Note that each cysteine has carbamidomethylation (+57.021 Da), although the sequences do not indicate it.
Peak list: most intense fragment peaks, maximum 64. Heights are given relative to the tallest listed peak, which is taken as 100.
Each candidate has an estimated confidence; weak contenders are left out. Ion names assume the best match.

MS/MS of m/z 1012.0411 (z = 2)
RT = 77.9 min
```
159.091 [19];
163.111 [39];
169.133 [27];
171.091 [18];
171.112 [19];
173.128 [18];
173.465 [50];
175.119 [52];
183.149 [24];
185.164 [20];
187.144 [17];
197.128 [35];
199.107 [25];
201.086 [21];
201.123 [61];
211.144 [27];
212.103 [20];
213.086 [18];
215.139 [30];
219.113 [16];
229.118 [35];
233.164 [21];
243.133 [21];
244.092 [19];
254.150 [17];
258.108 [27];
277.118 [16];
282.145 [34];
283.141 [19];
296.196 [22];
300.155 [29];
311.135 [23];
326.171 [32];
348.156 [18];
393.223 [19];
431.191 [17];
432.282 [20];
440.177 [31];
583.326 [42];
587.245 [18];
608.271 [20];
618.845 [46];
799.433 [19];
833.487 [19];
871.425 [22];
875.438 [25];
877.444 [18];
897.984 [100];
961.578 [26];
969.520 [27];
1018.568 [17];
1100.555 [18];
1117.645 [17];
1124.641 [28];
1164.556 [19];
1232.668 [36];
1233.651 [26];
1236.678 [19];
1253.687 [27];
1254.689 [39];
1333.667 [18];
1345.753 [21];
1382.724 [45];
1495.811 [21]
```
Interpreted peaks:
mz,ion
175.119,y1 +R
393.223,y3 +AF
833.487,y7
961.578,y8 +K
1124.641,y9 +Y
1253.687,y10 +E
1382.724,y11 +E
1495.811,y12 +L
897.984,y15²⁺ +PTT
229.118,b2 +DI
326.171,b3 +P
201.123,a2
282.145,internal PTT-H2O
300.155,internal PTT
1254.689,y10+i
Candidates, best first:
1. DIPTTLEEYKDVLIAFR [very high]
Elemental formula: C93H147N21O29 | Calculated mass: 2022.0674 Da | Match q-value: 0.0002

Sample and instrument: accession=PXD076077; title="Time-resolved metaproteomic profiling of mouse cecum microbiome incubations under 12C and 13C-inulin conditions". Enzyme used for proteolysis: trypsin. These are HCD spectra acquired on Orbitrap Fusion.